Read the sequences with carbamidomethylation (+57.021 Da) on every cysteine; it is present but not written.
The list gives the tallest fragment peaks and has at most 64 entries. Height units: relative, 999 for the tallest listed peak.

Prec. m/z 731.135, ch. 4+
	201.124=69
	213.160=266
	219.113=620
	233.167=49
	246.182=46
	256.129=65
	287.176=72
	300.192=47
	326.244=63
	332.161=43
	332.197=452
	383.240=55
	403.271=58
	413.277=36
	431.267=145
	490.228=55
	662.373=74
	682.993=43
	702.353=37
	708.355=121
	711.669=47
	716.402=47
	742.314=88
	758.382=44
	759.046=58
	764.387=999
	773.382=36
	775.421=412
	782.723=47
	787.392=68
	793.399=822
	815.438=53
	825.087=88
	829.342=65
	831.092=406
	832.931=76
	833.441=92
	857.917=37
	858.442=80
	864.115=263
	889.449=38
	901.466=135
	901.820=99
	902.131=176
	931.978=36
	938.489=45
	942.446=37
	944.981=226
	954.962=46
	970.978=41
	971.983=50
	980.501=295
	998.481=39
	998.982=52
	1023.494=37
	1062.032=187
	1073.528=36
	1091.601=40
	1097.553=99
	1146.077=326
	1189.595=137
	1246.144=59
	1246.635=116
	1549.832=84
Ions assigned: 246.182 (y2) | 383.240 (y3) | 662.373 (y11^2+) | 1549.832 (y13) | 775.421 (y13^2+) | 832.931 (y14^2+) | 901.466 (y15^2+) | 944.981 (y16^2+) | 980.501 (y17^2+) | 1062.032 (y18^2+) | 708.355 (y18^3+) | 1097.553 (y19^2+) | 1146.077 (y20^2+) | 764.387 (y20^3+) | 1189.595 (y21^2+) | 793.399 (y21^3+) | 1246.144 (y22^2+) | 831.092 (y22^3+) | 864.115 (y23^3+) | 219.113 (b2) | 332.197 (b3) | 431.267 (b4) | 971.983 (y17-NH3^2+) | 403.271 (a4) | 201.124 (LS internal) | 213.160 (IV internal) | 256.129 (SPA internal) | 300.192 (VLS internal) | 326.244 (IVL internal) | 332.161 (PAY internal) | 413.277 (IVLS internal) | 490.228 (PAYAS internal) | 1246.635 (y22^2+ isotope)
Peptide call: AFIVLSPAYASHDPEALTRELQEHVK
Assignment confidence: 0.99
PTMs: none
Monoisotopic mass: 2920.5083 Da
Share of listed intensity explained: 80%
Cleavages seen: 15 of 25
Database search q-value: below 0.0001
Protein's organism: Mus musculus
Observed mass: 2920.511 Da

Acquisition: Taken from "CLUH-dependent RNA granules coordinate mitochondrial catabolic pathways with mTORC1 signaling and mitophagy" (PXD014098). Sample origin: Mus musculus. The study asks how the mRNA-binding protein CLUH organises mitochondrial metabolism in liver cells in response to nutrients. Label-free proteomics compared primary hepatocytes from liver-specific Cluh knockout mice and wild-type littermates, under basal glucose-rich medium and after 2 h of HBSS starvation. The sample: material: primary hepatocytes; genotype: liver-specific Cluh knockout. The peptides result from digestion with trypsin. Tandem mass spectra were obtained on Q Exactive by means of HCD fragmentation.